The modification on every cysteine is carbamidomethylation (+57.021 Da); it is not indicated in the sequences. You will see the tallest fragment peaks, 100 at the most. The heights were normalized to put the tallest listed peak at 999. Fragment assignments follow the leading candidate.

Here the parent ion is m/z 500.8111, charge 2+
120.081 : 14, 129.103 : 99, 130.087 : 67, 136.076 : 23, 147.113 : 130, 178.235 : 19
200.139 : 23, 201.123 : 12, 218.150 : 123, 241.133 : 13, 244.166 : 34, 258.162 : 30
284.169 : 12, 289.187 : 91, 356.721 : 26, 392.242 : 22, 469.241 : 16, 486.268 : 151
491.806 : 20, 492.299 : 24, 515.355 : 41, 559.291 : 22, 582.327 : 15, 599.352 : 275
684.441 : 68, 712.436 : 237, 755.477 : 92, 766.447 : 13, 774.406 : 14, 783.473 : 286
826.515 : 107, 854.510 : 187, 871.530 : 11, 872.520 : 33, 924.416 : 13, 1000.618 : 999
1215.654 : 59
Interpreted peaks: 147.113 y1, 218.150 y2, 289.187 y3, 515.355 y5, 486.268 b4, 599.352 b5, 712.436 b6, 356.721 b6^2, 783.473 b7, 392.242 b7^2, 854.510 b8, 129.103 y1-H2O, 130.087 y1-NH3, 200.139 y2-H2O, 201.123 y2-NH3, 241.133 b2-NH3, 469.241 b4-NH3, 582.327 b5-NH3, 766.447 b7-NH3, 684.441 a6, 755.477 a7, 826.515 a8, 491.806 parent-H2O^2, 492.299 parent-NH3^2, 1000.618 parent
Peptide: RTLDLIAAK
Estimated probability: 99%
Calculated monoisotopic mass: 999.6077 Da
Precursor error: -0.0 ppm
Intensity explained: 92%
Backbone bonds with an ion: 5 of 8
Precursor neutral mass: 999.608 Da
Order taken from the database: R1-D4

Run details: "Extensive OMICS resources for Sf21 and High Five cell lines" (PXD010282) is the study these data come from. Species listed for the study: Spodoptera frugiperda and Trichoplusia ni. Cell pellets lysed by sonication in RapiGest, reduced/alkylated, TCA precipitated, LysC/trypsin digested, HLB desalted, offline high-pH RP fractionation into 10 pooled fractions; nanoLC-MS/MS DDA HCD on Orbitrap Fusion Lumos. Conditions of this sample: strain: High Five; material: cells; extract: tryptic peptides, high pH reversed-phase prefractionated; method: MaxQuant Andromeda peak list, HCD FTMS. The protease here was trypsin. Note that fragments of known charge are reported as if singly charged.